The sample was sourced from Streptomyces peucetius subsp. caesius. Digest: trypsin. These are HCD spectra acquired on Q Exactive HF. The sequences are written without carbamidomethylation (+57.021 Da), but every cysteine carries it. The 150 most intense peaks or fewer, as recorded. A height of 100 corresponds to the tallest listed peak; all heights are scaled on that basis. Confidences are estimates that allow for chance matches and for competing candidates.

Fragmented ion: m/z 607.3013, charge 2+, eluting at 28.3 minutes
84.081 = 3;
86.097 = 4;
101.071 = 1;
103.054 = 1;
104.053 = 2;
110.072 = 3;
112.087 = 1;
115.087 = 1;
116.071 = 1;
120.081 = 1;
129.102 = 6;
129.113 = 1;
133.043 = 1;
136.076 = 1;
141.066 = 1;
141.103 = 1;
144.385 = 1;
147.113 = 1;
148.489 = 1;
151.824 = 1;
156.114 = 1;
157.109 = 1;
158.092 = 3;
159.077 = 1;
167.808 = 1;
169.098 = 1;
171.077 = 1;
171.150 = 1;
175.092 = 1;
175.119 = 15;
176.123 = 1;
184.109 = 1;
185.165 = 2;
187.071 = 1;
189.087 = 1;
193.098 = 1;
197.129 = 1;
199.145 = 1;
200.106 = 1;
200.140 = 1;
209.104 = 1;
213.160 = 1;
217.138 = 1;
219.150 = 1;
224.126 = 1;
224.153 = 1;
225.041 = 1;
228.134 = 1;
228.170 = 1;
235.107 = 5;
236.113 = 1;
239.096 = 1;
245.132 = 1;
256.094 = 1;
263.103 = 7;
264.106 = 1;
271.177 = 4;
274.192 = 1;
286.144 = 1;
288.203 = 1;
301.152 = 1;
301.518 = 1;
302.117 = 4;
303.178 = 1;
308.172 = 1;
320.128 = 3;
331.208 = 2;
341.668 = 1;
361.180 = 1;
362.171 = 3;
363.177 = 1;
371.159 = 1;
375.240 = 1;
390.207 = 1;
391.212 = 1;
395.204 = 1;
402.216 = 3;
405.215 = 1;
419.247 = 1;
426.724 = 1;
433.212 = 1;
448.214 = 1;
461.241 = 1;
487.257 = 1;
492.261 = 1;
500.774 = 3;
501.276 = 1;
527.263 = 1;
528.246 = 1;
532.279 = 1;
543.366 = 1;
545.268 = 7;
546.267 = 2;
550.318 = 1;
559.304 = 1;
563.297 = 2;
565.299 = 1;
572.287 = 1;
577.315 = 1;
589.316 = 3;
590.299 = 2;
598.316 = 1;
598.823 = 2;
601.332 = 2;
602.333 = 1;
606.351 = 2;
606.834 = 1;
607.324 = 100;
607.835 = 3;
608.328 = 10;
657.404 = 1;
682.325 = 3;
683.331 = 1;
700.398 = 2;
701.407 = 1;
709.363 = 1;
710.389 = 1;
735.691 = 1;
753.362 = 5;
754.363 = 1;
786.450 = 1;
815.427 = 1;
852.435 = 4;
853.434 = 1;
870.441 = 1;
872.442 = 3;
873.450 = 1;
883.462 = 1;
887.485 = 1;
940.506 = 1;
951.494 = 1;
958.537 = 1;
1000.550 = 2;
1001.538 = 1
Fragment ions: y(1) +R (175.119) | y(3) +AD (361.180) | y(4) +S (448.214) | y(5) +P (545.268) | y(6) +H (682.325) | y(6)(2+) (341.668) | y(7) +A (753.362) | y(8) +V (852.435) | y(8)(2+) (426.724) | y(9) +V (951.494) | b(2) +DF (263.103) | b(3) +V (362.171) | b(4) +V (461.241) | b(5) +A (532.279) | y(1)-18 (157.109) | y(1)-17 (158.092) | y(5)-18 (527.263) | y(5)-17 (528.246) | a(2) (235.107) | internal-VAH (308.172) | internal-PSAD (371.159) | immonium H (110.072) | immonium R-17 (112.087) | immonium F (120.081) | immonium R (129.113) | y(1) isotope (176.123) | a(2) isotope (236.113) | b(2) isotope (264.106) | b(3) isotope (363.177) | y(5) isotope (546.267) | y(6) isotope (683.331) | y(7) isotope (754.363) | y(8) isotope (853.434)
First choice: DFVVAHPSADR
Confidence: confident, 99%
PTMs: none
Elemental formula: C53H80N16O17
Calculated monoisotopic mass: 1212.5887 Da
Precursor error: -0.6 ppm
Intensity explained: 25%
Bonds covered: 8 of 10
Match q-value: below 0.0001
Source protein: L-glutamate gamma-semialdehyde dehydrogenase (pruA, A0ABY6IC57)
Location: 299-309
Protein's organism: Streptomyces peucetius
Observed mass: 1212.588 Da